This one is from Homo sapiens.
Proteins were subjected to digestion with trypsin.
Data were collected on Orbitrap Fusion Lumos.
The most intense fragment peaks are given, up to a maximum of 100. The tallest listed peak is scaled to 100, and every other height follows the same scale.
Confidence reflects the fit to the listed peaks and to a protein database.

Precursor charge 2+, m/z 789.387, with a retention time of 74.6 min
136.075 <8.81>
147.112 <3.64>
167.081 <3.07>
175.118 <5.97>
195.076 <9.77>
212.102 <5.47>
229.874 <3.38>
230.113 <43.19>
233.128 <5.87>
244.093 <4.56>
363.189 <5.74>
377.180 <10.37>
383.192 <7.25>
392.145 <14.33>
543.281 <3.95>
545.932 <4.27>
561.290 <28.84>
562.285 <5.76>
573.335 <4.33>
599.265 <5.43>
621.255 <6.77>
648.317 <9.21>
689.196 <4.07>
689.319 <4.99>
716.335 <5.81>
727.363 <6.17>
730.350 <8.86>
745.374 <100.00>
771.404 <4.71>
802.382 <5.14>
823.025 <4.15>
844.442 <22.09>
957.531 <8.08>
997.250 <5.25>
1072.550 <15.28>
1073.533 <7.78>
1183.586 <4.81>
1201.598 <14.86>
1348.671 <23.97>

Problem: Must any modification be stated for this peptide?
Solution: None.

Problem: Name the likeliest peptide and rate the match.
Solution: TQFEDLVPSPTSEK 0.99

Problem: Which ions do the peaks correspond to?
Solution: 147.112 = y1, 363.189 = y3, 561.290 = y5, 648.317 = y6, 745.374 = y7, 844.442 = y8, 957.531 = y9, 1072.550 = y10, 1201.598 = y11, 1348.671 = y12, 230.113 = b2, 377.180 = b3, 621.255 = b5, 543.281 = y5-18, 727.363 = y7-18, 1183.586 = y11-18, 730.350 = y13-17^2, 212.102 = b2-18, 716.335 = b6-18, 383.192 = int. PSPT, 392.145 = int. FED, 599.265 = int. PSPTSE

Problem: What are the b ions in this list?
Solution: b2, b3 and b5.

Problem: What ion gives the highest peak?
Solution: The peak at m/z 745.374 comes from y7, that is, the last 7 residues (PSPTSEK), charge 1+.